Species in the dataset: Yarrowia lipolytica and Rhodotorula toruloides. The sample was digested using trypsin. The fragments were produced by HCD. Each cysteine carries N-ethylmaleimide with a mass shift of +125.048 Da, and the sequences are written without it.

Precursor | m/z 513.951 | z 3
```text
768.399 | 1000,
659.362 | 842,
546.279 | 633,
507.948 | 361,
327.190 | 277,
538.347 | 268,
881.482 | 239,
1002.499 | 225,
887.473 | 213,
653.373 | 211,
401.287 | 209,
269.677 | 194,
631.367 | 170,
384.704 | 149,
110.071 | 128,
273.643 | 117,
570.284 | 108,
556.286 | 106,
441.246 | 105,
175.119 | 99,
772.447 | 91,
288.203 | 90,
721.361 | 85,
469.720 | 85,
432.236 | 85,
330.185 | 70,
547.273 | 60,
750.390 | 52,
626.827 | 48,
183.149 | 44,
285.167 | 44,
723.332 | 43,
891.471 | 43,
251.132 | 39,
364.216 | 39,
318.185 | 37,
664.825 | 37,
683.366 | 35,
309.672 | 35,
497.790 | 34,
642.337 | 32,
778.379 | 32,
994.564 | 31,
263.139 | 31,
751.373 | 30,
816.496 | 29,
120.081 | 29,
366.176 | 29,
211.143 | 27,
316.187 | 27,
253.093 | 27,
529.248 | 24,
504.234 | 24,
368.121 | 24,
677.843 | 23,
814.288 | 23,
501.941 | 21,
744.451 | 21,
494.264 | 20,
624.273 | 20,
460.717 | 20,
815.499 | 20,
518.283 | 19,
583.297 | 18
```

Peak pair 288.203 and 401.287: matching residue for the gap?
The spacing comes out at 113.084. That corresponds to leucine or isoleucine (L/I), residue mass 113.084.

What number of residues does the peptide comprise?
Its length is 12 residues.

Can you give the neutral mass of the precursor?
It is 1538.831 Da, since (m/z − 1.00728) × 3 gives that value.

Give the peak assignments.
mz,ion
175.119,y1
288.203,y2
401.287,y3
538.347,y4
269.677,y4^2+
653.373,y5
327.190,y5^2+
768.399,y6
384.704,y6^2+
881.482,y7
441.246,y7^2+
994.564,y8
497.790,y8^2+
285.167,b2
432.236,b3
546.279,b4
273.643,b4^2+
659.362,b5
330.185,b5^2+
772.447,b6
887.473,b7
1002.499,b8
570.284,b9^2+
626.827,b10^2+
683.366,b11^2+
318.185,y5-18^2+
750.390,y6-18
751.373,y6-17
529.248,b4-17
642.337,b5-17
518.283,a4
631.367,a5
744.451,a6
507.948,precursor-18^3+
253.093,internal-DH
366.176,internal-DHL
368.121,internal-DDH
110.071,imm. H
120.081,imm. F

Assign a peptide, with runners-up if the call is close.
RQFNLIDDHLLR (confidence 0.99)

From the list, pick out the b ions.
b2, b3, b4, b5, b6, b7, b8, b9, b10 and b11.

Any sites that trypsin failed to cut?
Total missed: 1 (after R1).